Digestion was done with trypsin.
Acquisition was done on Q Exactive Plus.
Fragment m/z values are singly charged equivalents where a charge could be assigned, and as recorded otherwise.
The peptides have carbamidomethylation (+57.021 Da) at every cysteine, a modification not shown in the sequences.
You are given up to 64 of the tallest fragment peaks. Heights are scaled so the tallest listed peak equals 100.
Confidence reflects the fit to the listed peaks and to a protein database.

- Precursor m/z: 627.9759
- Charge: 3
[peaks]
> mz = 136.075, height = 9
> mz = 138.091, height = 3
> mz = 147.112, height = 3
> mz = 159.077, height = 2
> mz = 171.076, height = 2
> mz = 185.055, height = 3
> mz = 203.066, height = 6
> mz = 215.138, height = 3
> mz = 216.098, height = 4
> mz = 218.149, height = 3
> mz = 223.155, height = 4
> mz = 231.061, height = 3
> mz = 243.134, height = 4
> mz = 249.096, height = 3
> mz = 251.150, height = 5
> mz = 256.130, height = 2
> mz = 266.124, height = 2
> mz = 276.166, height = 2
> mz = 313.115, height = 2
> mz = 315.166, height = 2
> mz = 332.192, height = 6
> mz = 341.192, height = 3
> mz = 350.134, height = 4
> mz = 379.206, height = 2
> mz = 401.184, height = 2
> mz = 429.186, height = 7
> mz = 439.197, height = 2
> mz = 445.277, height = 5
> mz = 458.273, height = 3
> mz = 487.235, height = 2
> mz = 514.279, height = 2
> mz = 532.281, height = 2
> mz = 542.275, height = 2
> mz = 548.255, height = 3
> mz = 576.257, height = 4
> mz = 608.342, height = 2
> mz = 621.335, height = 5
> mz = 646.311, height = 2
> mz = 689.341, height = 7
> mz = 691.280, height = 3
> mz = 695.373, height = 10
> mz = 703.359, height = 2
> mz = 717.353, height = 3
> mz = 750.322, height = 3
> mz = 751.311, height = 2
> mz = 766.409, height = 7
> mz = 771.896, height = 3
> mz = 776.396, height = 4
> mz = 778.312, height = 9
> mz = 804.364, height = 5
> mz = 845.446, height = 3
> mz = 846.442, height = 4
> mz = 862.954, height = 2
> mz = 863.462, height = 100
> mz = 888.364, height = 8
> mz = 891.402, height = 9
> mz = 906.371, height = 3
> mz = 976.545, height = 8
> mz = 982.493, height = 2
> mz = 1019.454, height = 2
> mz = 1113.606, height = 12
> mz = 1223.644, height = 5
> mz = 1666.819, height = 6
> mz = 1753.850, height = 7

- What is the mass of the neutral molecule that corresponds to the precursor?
  The value is 1880.906 Da, the product of (m/z − 1.00728) and 3.

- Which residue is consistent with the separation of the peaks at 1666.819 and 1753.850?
  That is a gap of 87.031, so it matches serine (S) (residue mass 87.032).

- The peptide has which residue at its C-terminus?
  K, lysine.

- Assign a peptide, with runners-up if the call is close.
  GASDFYQHIPASYLNAK
Confidence: very strong

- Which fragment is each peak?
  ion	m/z
immonium Y	136.075
y1+	147.112
int. AS	159.077
int. SD-H2O	185.055
int. SD	203.066
b3+	216.098
y2+	218.149
int. HI-CO	223.155
int. HI	251.150
int. PAS	256.130
int. QH	266.124
b4-H2O+	313.115
y3-NH3+	315.166
y3+	332.192
int. SDF	350.134
int. QHI	379.206
int. YQH	429.186
int. FYQ	439.197
y4+	445.277
int. YQHI	542.275
int. FYQH	576.257
y5+	608.342
y11++	621.335
y6+	695.373
b7-H2O+	751.311
y7+	766.409
y13++	776.396
y8-H2O+	845.446
y8-NH3+	846.442
y8+	863.462
b8-H2O+	888.364
b8+	906.371
y9+	976.545
b9+	1019.454
y10+	1113.606
y11-H2O+	1223.644
y14+	1666.819
y15+	1753.850

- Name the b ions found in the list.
  b3, b8 and b9.

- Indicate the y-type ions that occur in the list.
  y1, y2, y3, y4, y5, y6, y7, y8, y9, y10, y11, y13, y14 and y15.